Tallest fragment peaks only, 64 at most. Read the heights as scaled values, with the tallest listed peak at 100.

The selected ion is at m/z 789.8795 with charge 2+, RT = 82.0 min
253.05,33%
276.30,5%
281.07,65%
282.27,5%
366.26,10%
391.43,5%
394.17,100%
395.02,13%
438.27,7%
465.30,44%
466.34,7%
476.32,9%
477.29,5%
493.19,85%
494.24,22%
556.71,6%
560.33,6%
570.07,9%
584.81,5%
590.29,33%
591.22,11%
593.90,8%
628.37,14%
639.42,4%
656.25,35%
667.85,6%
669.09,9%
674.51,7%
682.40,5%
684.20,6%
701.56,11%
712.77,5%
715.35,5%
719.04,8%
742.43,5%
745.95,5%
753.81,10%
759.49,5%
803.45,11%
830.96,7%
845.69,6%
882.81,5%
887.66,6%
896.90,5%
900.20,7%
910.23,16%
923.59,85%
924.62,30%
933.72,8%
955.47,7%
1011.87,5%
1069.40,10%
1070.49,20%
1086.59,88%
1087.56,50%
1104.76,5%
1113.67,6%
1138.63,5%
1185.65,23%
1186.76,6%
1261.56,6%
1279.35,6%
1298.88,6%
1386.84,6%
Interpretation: C(pyrocam)HLVYFWNSLTR
Estimated probability: 0.75
Measured neutral mass: 1577.744 Da
Peaks accounted for: 253.05 is a2; 276.30 is y2; 281.07 is b2; 366.26 is a3; 394.17 is b3; 395.02 is b3 13C; 465.30 is a4; 476.32 is y4; 493.19 is b4; 494.24 is b4 13C; 590.29 is y5; 591.22 is y5 13C; 628.37 is a5; 656.25 is b5; 759.49 is y6-NH3; 803.45 is b6; 923.59 is y7; 924.62 is y7 13C; 1086.59 is y8; 1087.56 is y8 13C; 1185.65 is y9; 1186.76 is y9 13C

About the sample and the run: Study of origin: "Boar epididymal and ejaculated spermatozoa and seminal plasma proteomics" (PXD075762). The sample is from Sus scrofa domesticus. The sample: strain: Pietrain; material: epididymal spermatozoa; health: mature fertile; fraction: gel band 14; extract: SDS extraction, SDS-PAGE in-gel tryptic digest. The digesting enzyme was trypsin. The measurements used LTQ Orbitrap Velos as the mass spectrometer and CID for fragmentation. Low-resolution MS/MS; allow 0.5 m/z on fragment masses.